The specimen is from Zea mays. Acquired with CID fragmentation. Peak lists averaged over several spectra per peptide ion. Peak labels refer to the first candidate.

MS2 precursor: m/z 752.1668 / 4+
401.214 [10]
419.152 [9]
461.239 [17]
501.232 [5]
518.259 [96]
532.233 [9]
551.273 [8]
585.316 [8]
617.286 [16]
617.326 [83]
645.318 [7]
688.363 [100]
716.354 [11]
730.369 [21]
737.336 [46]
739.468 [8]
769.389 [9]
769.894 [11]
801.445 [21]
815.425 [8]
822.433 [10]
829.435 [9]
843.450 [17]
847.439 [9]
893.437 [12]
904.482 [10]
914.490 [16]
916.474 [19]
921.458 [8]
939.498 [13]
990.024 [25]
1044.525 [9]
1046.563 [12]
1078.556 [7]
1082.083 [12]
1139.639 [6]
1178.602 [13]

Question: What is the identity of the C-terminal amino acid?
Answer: Arginine, i.e. R.

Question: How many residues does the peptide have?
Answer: 30 residues in total.

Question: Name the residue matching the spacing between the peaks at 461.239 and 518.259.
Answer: The separation is 57.020, consistent with glycine (G) at residue mass 57.021.

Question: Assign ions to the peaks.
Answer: 688.363 y7, 518.259 y5, 617.326 y6, 990.024 y20^2+, 801.445 y8, 730.369 b7, 916.474 y9, 843.450 b8, 461.239 y4, 914.490 b9, 617.286 b6, 939.498 y19^2+, 1082.083 y22^2+, 1046.563 y21^2+, 769.894 y16^2+ isotope, 401.214 b4, 1044.525 y11, 419.152 internal MATD, 769.389 y16^2+, 847.439 y17^2+, 551.273 internal PPGEIG, 501.232 y5-NH3

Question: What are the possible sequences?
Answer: VVMATDLLALTALRPPGEIGADIAVGSAQR
Estimated probability: 0.99
Other possibilities: none in contention

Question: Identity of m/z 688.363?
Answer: The signal at m/z 688.363 corresponds to y7, namely the last 7 residues (AVGSAQR), charge 1+.

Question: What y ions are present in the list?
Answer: y4, y5, y6, y7, y8, y9, y11, y16, y17, y19, y20, y21 and y22.

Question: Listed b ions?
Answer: b4, b6, b7, b8 and b9.

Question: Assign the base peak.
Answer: m/z 688.363 = y7; the last 7 residues (AVGSAQR), charge 1+.